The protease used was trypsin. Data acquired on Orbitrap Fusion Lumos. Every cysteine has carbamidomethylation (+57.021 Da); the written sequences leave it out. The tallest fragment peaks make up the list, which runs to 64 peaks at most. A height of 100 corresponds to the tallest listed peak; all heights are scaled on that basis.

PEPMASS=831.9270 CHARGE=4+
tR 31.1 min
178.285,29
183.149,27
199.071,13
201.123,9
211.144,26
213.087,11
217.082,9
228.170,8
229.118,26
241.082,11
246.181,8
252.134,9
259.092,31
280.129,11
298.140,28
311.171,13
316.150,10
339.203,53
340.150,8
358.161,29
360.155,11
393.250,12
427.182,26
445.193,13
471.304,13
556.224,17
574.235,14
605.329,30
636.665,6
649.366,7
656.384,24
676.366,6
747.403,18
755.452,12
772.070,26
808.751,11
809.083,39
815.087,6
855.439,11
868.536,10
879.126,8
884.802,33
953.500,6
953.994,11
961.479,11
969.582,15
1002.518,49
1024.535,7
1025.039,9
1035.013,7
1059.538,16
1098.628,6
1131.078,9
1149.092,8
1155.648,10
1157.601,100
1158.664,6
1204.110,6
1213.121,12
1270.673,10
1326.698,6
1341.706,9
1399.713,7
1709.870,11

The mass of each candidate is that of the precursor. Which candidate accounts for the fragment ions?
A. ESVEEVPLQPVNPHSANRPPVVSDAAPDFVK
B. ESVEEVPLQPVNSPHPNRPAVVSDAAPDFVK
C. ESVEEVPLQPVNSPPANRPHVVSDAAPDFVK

It's A: ESVEEVPLQPVNPHSANRPPVVSDAAPDFVK.

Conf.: firm, 99%
Annotation:
PL-CO internal	183.149
b(2)-H2O	199.071
VE-CO internal	201.123
PL internal	211.144
PD internal	213.087
b(2)	217.082
y(2)-H2O	228.170
VE internal	229.118
EE-H2O internal	241.082
y(2)	246.181
EE internal	259.092
b(3)-H2O	298.140
PVN internal	311.171
b(3)	316.150
PLQ internal	339.203
VEE-H2O internal	340.150
VEE internal	358.161
PDF internal	360.155
y(3)	393.250
b(4)-H2O	427.182
b(4)	445.193
b(5)-H2O	556.224
b(5)	574.235
y(5)	605.329
PLQPVN internal	649.366
y(6)	676.366
y(7)	747.403
y(22)+++	772.070
y(25)+++	884.802
y(18)++	953.994
y(19)++	1002.518
y(20)++	1059.538
y(22)-NH3++	1149.092
y(22)++	1157.601
y(23)-NH3++	1213.121
y(25)++	1326.698
y(13)	1341.706